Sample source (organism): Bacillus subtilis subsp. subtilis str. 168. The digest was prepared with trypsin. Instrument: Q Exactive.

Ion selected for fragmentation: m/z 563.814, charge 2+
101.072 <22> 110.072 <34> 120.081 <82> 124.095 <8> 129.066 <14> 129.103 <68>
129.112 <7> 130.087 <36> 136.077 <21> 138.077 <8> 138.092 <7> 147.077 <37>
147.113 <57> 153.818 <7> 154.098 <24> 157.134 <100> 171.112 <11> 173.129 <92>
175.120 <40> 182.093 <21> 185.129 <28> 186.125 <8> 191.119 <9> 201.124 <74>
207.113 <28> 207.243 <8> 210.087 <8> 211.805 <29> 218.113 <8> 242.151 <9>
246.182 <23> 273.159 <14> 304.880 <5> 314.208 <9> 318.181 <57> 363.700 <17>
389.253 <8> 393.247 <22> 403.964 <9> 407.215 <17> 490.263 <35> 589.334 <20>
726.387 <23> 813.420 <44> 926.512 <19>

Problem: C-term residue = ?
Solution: R = arginine.

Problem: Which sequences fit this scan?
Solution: SLLSHVSVER
Estimated confidence: 0.99

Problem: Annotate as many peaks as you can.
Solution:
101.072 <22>[n/a] 110.072 <34>[immonium H] 120.081 <82>[n/a] 124.095 <8>[n/a] 129.066 <14>[n/a] 129.103 <68>[n/a]
129.112 <7>[immonium R] 130.087 <36>[n/a] 136.077 <21>[n/a] 138.077 <8>[n/a] 138.092 <7>[n/a] 147.077 <37>[n/a]
147.113 <57>[n/a] 153.818 <7>[n/a] 154.098 <24>[n/a] 157.134 <100>[n/a] 171.112 <11>[n/a] 173.129 <92>[a2]
175.120 <40>[y1] 182.093 <21>[n/a] 185.129 <28>[n/a] 186.125 <8>[n/a] 191.119 <9>[n/a] 201.124 <74>[b2]
207.113 <28>[n/a] 207.243 <8>[n/a] 210.087 <8>[n/a] 211.805 <29>[n/a] 218.113 <8>[n/a] 242.151 <9>[n/a]
246.182 <23>[n/a] 273.159 <14>[n/a] 304.880 <5>[n/a] 314.208 <9>[b3] 318.181 <57>[n/a] 363.700 <17>[y6(2+)]
389.253 <8>[n/a] 393.247 <22>[n/a] 403.964 <9>[n/a] 407.215 <17>[y7(2+)] 490.263 <35>[y4] 589.334 <20>[y5]
726.387 <23>[y6] 813.420 <44>[y7] 926.512 <19>[y8]

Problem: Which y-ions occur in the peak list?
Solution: y1, y4, y5, y6, y7 and y8.